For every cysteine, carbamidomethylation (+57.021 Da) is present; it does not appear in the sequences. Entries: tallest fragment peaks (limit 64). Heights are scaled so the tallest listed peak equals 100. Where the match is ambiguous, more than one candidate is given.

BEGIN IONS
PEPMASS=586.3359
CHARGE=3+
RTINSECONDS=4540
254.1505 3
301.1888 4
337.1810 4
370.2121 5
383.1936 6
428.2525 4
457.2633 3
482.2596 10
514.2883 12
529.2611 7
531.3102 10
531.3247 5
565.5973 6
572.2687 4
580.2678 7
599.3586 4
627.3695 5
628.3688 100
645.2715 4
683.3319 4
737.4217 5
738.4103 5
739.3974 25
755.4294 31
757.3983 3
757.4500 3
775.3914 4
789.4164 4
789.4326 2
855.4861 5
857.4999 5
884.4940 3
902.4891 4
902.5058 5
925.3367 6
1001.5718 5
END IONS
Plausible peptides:
#1 IITEGLQFVQPGVEVK, probability 0.99
Modified residues: none
Formula: C81H133N19O24
Calculated monoisotopic mass: 1755.9771 Da
Precursor mass error: +5.0 ppm
Matched intensity: 75%
Bond coverage: 8 of 15
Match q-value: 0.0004
Identified fragments: y5 = 531.3102, y6 = 628.3688, y8 = 855.4861, y8^2+ = 428.2525, b4 = 457.2633, b5 = 514.2883, b6 = 627.3695, b7 = 755.4294, b8 = 902.5058, b9 = 1001.5718, y7-17 = 739.3974, y14-17^2+ = 757.3983, b7-18 = 737.4217, b7-17 = 738.4103, b8-18 = 884.4940, int(PGV) = 254.1505, int(PGVE) = 383.1936, int(PGVEV) = 482.2596

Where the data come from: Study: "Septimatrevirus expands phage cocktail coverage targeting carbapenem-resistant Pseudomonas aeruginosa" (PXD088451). Digestion protease: trypsin. MS/MS acquired on timsTOF HT.